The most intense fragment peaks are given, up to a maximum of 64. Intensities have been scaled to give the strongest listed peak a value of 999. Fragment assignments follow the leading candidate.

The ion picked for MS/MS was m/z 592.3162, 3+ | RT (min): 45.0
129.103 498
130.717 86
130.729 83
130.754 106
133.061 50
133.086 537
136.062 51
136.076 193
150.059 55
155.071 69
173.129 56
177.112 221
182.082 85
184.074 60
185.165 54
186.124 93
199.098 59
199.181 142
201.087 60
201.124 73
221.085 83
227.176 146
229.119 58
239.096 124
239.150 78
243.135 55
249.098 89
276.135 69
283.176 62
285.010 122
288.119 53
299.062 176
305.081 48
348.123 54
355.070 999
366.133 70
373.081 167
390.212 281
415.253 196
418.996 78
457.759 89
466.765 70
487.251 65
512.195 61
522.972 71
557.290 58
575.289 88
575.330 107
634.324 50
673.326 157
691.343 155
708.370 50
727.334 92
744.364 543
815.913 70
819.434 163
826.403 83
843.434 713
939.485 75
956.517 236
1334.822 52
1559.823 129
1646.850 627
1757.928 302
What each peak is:
133.06 y1+
276.14 AFG internal
288.12 SAE internal
457.76 b9-H2O++
466.77 b9++
487.25 b5+
634.32 b6+
673.33 y6+
691.34 b7+
727.33 y7-NH3+
744.36 y7+
819.43 b8+
826.40 y8-NH3+
843.43 y8+
939.49 y9-NH3+
956.52 y9+
1559.82 y15+
1646.85 y16+
Rank 1: KSAEAFGKIVAERPGTN (90%)
Mods: none | Explained intensity: 35% | Bonds covered: 10 of 16 | Source protein: Transcription intermediary factor 1-beta (TRIM28, Q13263) | Residues: 400-416

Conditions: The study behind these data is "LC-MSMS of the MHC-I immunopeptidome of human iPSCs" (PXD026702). The sample originates from Homo sapiens. The peptides were measured without protease digestion. Acquisition was done on Q Exactive HF.